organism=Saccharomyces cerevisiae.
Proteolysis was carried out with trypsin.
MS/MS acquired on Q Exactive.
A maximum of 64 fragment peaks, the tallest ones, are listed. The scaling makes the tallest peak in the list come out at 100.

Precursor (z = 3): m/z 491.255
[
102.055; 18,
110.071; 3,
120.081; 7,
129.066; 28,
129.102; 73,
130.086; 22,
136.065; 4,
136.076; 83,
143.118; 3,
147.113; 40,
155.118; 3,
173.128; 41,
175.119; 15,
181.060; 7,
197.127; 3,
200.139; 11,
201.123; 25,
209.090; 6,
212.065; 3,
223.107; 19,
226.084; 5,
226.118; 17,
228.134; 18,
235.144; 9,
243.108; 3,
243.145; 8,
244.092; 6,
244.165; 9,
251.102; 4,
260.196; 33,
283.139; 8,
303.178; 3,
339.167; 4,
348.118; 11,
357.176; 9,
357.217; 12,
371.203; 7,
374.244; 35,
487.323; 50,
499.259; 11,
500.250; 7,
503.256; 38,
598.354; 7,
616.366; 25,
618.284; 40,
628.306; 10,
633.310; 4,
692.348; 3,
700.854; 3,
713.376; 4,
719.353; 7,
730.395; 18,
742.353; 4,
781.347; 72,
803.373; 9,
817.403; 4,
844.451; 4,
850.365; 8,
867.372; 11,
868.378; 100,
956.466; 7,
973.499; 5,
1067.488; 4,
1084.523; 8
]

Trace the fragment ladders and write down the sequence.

Precursor at m/z 491.255 and 3+, hence neutral mass 1470.743 Da.

The y ladder begins at 19.018 (water plus a proton) and is read from the C-terminus:
y1 147.113: +128.095 = K
y2 260.196: +113.083 = L/I
y4 487.323: +227.127 = a gap consistent with A + R, or L/I + N, or Q + V
y5 616.366: +129.043 = E
y7 844.451: +228.085 = a gap consistent with M + P, or N + N
y8 973.499: +129.048 = E
Difference between MH+ and the last y ion: 498.25 = residues left unassigned

The b ladder begins at 1.007 (a proton) and is read from the N-terminus:
b(n) 129.066: +128.059 = a gap consistent with Q, or A + G
b(n) 243.108: +114.042 = N
b(n) 371.203: +128.095 = K
b(n) 499.259: +128.056 = Q
b(n) 628.306: +129.047 = E
b(n) 742.353: +114.047 = N

Between the cleavages of b 742.353 and y 616.366, by the precursor mass: 114.04 = N

What the steps support is [128.059]NKQENNE[227.127]LK; they leave the rest open. Any L could be I.

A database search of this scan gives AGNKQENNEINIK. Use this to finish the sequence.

128.059: AG, 128.059 by calculation
227.127: IN, 227.127 by calculation
The whole peptide comes to 1470.743 Da, against 1470.743 measured.

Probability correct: 99%
Interpreted peaks:
mz,ion
102.06,immonium E
129.07,b2
129.10,y1-H2O
130.09,y1-NH3
147.11,y1
226.08,b3-NH3
243.11,b3
244.17,y4++
260.20,y2
339.17,NEI-H2O internal
357.18,NEI internal
357.22,y3-NH3
371.20,b4
487.32,y4
499.26,b5
598.35,y5-H2O
616.37,y5
628.31,b6
692.35,y12-NH3++
700.85,y12++
713.38,y6-NH3
742.35,b7
844.45,y7
956.47,y8-NH3
973.50,y8
1084.52,y9-NH3
Further peaks fit a co-eluting peptide: ISYDEAQR (2+, m/z 491.24): y1 175.12, b2 201.12, y2 303.18, y4 503.26, y5 618.28, y6 781.35, y7 868.38